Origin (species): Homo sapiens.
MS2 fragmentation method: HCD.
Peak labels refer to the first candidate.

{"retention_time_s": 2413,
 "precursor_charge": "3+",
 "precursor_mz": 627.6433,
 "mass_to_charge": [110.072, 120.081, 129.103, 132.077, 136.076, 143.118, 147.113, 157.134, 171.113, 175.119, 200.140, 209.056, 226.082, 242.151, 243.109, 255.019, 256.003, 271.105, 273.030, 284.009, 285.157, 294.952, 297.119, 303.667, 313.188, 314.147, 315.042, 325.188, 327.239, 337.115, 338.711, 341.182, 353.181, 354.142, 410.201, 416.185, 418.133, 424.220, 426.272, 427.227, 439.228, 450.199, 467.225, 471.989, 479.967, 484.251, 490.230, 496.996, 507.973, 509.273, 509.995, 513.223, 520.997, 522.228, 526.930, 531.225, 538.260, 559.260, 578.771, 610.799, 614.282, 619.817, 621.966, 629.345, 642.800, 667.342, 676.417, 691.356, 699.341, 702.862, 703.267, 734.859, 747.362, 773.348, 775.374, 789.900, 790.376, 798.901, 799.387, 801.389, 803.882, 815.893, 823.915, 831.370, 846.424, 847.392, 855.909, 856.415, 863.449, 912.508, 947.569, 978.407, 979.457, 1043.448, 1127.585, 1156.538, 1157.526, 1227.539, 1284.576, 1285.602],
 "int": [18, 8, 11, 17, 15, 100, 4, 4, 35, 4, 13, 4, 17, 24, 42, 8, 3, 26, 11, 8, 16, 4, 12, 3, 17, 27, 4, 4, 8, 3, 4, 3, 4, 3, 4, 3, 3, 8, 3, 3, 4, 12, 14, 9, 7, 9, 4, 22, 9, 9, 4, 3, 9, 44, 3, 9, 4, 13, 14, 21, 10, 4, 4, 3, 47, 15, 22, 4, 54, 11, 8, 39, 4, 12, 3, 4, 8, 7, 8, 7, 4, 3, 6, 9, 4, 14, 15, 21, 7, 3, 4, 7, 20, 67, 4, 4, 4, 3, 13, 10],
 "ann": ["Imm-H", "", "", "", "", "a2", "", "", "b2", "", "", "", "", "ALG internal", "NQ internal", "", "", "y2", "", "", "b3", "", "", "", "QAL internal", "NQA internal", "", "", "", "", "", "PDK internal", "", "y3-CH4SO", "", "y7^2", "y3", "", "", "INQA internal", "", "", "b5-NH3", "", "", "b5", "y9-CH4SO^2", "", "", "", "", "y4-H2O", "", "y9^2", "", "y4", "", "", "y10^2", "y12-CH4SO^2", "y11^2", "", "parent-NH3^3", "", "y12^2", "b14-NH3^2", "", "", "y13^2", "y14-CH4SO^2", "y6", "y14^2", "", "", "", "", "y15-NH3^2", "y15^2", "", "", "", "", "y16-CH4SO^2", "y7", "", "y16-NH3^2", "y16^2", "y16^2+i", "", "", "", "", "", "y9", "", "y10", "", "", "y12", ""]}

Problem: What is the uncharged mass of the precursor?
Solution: Using (m/z − 1.00728) × 3, the mass is 1879.908 Da.

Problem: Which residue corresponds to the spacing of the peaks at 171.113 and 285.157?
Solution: The residue mass of asparagine (N) is 114.043, which matches the gap of 114.044.

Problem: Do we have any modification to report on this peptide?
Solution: Yes, the following: oxidation on M16.

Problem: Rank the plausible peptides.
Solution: GINQALGALPDKGDLM[+15.9949]HD (almost certain)

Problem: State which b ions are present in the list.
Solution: b2, b3 and b5.

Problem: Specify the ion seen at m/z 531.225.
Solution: At m/z 531.225 the ion is y4, which denotes the last 4 residues (LMHD), charge 1+.